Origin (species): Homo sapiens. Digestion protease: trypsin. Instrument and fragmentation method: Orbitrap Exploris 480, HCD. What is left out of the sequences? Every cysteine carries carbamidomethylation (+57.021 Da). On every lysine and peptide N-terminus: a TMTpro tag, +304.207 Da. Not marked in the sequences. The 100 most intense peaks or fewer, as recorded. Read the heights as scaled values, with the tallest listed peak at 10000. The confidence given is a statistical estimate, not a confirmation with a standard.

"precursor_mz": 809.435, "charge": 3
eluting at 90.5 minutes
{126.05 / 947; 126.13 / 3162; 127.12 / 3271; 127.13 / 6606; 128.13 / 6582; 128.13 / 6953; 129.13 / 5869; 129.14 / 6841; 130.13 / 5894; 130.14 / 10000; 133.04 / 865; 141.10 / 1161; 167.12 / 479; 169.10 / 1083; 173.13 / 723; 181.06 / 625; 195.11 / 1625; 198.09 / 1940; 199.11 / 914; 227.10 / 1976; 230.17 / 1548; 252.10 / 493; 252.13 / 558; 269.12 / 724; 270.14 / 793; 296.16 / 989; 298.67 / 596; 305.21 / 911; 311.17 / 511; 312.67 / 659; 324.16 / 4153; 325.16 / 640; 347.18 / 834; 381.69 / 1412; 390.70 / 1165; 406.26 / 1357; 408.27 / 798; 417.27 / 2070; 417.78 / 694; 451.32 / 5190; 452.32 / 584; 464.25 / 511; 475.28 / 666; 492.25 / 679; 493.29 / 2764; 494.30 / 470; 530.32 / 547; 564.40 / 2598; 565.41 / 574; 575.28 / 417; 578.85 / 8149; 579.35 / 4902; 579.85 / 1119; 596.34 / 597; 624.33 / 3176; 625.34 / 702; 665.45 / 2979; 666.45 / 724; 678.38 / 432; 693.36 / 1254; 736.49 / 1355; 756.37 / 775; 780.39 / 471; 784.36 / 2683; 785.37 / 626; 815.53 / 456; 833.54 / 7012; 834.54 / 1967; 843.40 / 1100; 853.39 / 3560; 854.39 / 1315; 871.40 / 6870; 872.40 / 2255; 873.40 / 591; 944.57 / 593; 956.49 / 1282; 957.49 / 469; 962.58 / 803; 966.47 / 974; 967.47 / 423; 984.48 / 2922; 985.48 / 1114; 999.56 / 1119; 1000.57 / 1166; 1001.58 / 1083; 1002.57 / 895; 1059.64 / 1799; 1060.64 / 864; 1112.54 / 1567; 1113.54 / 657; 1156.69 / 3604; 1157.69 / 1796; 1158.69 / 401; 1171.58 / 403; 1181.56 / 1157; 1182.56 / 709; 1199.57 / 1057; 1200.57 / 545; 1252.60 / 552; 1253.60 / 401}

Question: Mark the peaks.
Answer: 451.32 = y1 +K, 564.40 = y2 +L, 665.45 = y3 +T, 736.49 = y4 +A, 833.54 = y5 +P, 417.27 = y5(2+), 962.58 = y6 +E, 1059.64 = y7 +P, 530.32 = y7(2+), 1156.69 = y8 +P, 578.85 = y8(2+), 406.26 = b1 +T, 493.29 = b2 +S, 624.33 = b3 +M, 784.36 = b4 +C, 871.40 = b5 +S, 984.48 = b6 +I, 1112.54 = b7 +Q, 1199.57 = b8 +S, 815.53 = y5-18, 408.27 = y5-18(2+), 944.57 = y6-18, 475.28 = b2-18, 853.39 = b5-18, 966.47 = b6-18, 1181.56 = b8-18, 1252.60 = b9-18, 596.34 = a3, 756.37 = a4, 843.40 = a5, 956.49 = a6, 1171.58 = a8, 141.10 = internal AP-28, 167.12 = internal PP-28, 169.10 = internal AP, 195.11 = internal PP, 199.11 = internal PE-28, 227.10 = internal PE, 252.13 = internal PAT-18, 270.14 = internal PAT, 324.16 = internal PPE, 492.25 = internal PPEPA, 133.04 = immonium C(cam), 305.21 = cleaved tag, 126.13 = reporter ion, 127.12 = reporter ion, 127.13 = reporter ion, 128.13 = reporter ion, 128.13 = reporter ion, 129.13 = reporter ion, 129.14 = reporter ion, 130.13 = reporter ion, 130.14 = reporter ion, 325.16 = internal PPE isotope, 417.78 = y5(2+) isotope, 452.32 = y1 isotope, 494.30 = b2 isotope, 565.41 = y2 isotope, 579.35 = y8(2+) isotope, 579.85 = y8(2+) 2nd isotope, 625.34 = b3 isotope, 666.45 = y3 isotope, 785.37 = b4 isotope, 834.54 = y5 isotope, 854.39 = b5-18 isotope, 872.40 = b5 isotope, 873.40 = b5 2nd isotope, 957.49 = a6 isotope, 967.47 = b6-18 isotope, 985.48 = b6 isotope, 1060.64 = y7 isotope, 1113.54 = b7 isotope, 1157.69 = y8 isotope, 1158.69 = y8 2nd isotope, 1182.56 = b8-18 isotope, 1200.57 = b8 isotope, 1253.60 = b9-18 isotope

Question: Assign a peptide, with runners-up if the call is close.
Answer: TSMCSIQSAPPEPATLK, very high

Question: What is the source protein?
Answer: Calpastatin (CAST, P20810), residues 410 to 426.

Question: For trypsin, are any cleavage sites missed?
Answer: Missed cleavages: none.

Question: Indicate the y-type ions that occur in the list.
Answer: y1, y2, y3, y4, y5, y6, y7 and y8.